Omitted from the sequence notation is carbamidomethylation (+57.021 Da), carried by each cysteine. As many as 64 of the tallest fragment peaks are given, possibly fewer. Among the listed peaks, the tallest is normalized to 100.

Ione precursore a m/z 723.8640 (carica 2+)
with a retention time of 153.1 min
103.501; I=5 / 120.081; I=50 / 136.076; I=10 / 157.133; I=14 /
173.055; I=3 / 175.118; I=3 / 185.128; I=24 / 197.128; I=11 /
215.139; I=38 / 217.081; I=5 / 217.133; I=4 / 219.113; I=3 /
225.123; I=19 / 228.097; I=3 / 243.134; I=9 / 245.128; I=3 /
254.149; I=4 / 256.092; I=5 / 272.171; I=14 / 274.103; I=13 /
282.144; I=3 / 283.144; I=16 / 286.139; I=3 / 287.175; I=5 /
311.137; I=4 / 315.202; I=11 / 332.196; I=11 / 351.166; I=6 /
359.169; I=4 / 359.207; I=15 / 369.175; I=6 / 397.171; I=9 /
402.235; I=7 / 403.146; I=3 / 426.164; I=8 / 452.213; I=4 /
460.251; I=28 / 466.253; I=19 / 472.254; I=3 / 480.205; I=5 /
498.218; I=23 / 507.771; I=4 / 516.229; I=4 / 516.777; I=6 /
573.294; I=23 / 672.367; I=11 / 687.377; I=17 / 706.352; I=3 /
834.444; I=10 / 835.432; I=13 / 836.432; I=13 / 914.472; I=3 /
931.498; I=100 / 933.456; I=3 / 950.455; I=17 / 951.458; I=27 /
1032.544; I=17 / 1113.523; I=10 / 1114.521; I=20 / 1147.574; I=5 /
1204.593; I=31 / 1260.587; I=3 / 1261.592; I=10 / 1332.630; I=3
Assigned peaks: y1 +R = 175.118; y2 +P = 272.171; y3 +S = 359.207; y4 +T = 460.251; y6 +NI = 687.377; y7 +F = 834.444; y8 +P = 931.498; y8++ = 466.253; y9 +T = 1032.544; y9++ = 516.777; y10 +D = 1147.574; y11 +G = 1204.593; b2 +EL = 243.134; b5 +GDT = 516.229; y8-NH3 = 914.472; y9-H2O++ = 507.771; b2-H2O = 225.123; b3-H2O = 282.144; b4-H2O = 397.171; b5-H2O = 498.218; a2 = 215.139; internal-GD = 173.055; internal-DT = 217.081; internal-PF-CO = 217.133; internal-PF = 245.128; internal-GDT-H2O = 256.092; internal-GDT = 274.103; internal-LGD = 286.139; internal-PFN = 359.169; internal-PFNI = 472.254; immonium F = 120.081
Top candidate: ELGDTPFNITSPR
Certainty: 99%
Chemical formula: C63H99N17O22
Calculated mass: 1445.7151 Da
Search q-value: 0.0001
Observed mass: 1445.713 Da
Likely co-fragmented peptide: LAFYDYVGNSPAK (2+, m/z 722.86): b2 = 185.128; y3 = 315.202; b3 = 332.196; y4 = 402.235; y6 = 573.294; y7 = 672.367; y8 = 835.432; y9 = 950.455; y10 = 1113.523; y11 = 1260.587

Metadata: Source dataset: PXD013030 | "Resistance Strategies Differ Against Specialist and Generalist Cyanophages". The sample: organism: Synechococcus; treatment: cyanophage infection. Peptides were generated by digestion with trypsin. MS2 spectra: HCD, acquired on Q Exactive.